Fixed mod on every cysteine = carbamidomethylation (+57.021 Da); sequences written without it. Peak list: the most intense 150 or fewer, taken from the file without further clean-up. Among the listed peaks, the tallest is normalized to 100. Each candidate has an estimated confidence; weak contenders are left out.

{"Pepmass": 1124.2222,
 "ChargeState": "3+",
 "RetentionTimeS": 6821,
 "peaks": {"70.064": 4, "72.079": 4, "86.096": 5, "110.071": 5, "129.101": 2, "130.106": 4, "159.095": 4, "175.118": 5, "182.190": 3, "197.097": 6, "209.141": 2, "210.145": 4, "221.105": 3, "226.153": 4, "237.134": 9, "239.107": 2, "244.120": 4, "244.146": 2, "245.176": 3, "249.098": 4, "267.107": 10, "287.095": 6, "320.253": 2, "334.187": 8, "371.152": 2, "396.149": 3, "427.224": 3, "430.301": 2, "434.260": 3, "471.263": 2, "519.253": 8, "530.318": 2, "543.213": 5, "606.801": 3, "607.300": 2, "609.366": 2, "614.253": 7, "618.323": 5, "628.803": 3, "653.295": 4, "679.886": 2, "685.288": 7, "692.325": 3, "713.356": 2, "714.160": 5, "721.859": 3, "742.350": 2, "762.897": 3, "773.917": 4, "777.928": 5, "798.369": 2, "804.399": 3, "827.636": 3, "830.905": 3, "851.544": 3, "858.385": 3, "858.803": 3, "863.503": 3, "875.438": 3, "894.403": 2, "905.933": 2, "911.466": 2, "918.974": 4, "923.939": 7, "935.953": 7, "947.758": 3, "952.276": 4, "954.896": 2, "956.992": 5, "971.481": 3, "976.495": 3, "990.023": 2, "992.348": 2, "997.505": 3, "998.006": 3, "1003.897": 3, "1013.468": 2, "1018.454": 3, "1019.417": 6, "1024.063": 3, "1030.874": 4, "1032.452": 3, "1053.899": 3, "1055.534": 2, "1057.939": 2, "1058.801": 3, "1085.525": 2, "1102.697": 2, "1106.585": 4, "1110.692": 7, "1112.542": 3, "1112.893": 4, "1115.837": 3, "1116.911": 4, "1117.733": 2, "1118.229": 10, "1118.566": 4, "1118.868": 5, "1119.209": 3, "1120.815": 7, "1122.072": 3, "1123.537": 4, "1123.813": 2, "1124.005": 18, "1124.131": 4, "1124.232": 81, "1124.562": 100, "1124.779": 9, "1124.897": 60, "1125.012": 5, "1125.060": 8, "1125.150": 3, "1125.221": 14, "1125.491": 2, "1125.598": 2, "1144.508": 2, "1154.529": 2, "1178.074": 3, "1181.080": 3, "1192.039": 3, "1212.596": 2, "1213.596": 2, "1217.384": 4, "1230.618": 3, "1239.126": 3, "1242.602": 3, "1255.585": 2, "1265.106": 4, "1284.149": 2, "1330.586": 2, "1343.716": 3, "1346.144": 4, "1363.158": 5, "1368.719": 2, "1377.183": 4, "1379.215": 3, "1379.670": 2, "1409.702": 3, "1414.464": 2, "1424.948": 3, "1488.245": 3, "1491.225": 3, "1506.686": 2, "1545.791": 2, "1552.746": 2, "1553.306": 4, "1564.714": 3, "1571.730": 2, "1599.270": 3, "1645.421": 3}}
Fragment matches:
72.079 → immonium V
86.096 → immonium L/I
110.071 → immonium H
175.118 → y1
249.098 → b2-H2O
267.107 → b2
396.149 → b3
519.253 → y4
543.213 → b4
606.801 → y10 2+
607.300 → y10 2+ isotope
614.253 → b5
618.323 → y5
685.288 → b6
713.356 → b13 2+
762.897 → b14 2+
798.369 → b7
804.399 → y6
830.905 → y14 2+
875.438 → y7
894.403 → b8-H2O
923.939 → y16 2+
971.481 → y8-NH3
997.505 → b19-H2O 2+
998.006 → b19-H2O 2+ isotope
1013.468 → b9
1106.585 → y20-NH3 2+
1118.229 → p-H2O 3+
1118.566 → p-H2O 3+ isotope
1124.232 → p 3+
1124.562 → p 3+ isotope
1124.897 → p 3+ 2nd isotope
1212.596 → y10
1213.596 → y10 isotope
1255.585 → b11
1284.149 → b24 2+
1343.716 → y24 2+
1377.183 → b25 2+
1379.215 → y25 2+
1488.245 → y27 2+
1545.791 → y13
Leading candidate: HEEFAALNTEILGVSVDSVFSHLAWVQTDR
ID confidence: probable
Mods: none
Molecular formula: C151H228N40O48
Calculated mass: 3369.6630 Da
Error: -5.4 ppm
Backbone bonds with an ion: 18 of 29
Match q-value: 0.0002
From protein: thioredoxin-dependent peroxiredoxin (L484_018842, W9S0A5)
Measured neutral mass: 3369.645 Da

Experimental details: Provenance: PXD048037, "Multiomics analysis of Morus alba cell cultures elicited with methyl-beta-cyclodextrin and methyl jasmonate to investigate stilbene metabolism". Organism: Morus alba. Conditions of this sample: material: suspension culture cells; extract: total protein, phenol extraction, tryptic digest; time: 72 h. The peptides come from proteins digested with trypsin. Precursors were fragmented using CID; instrument: 6550 iFunnel Q-TOF LC/MS.